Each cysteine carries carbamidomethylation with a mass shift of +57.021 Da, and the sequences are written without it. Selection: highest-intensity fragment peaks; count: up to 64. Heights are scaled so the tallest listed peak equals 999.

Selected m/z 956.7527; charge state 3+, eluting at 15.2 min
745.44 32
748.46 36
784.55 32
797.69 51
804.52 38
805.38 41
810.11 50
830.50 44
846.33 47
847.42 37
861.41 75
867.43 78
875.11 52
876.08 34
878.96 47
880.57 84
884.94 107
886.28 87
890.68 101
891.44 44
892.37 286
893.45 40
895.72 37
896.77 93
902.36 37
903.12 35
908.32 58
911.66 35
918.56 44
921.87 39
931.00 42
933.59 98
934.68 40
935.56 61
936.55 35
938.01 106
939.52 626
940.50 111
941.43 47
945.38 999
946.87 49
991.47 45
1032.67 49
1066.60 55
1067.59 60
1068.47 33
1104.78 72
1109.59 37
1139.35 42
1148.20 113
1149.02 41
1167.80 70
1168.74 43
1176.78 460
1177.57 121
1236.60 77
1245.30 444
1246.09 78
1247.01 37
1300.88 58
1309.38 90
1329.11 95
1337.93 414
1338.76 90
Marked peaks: 939.52 (y19^2), 1148.20 (y24^2), 1176.78 (y25^2 +G), 1245.30 (y26^2 +H), 1309.38 (y27^2 +Q), 1337.93 (y28^2 +G), 892.37 (y28^3), 938.01 (y29^3 +H), 805.38 (b9), 991.47 (b11 +GQ[+0.9840]), 896.77 (b29^3)
Candidate peptides:
1) GHGQHGSGSGQ[+0.9840]SPSPSRGRHGSGSGQSSSY - 0.70
2) GHGQHGSGSGQSPSPSRGRHGSGSGQ[+0.9840]SSSY - 0.15
Positional isomers that this scan does not fully resolve.
Protein match: Hornerin (HRNR, Q86YZ3)
Precursor neutral mass: 2867.236 Da

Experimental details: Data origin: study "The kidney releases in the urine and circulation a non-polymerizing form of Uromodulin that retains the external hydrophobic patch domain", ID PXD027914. The analysed material came from Homo sapiens. Recorded for this sample: method: Orbitrap Fusion Lumos, chymotrypsin digest, CID. Digestion protease: chymotrypsin. The peptide ions were fragmented by CID. Low-resolution MS/MS; allow 0.5 m/z on fragment masses.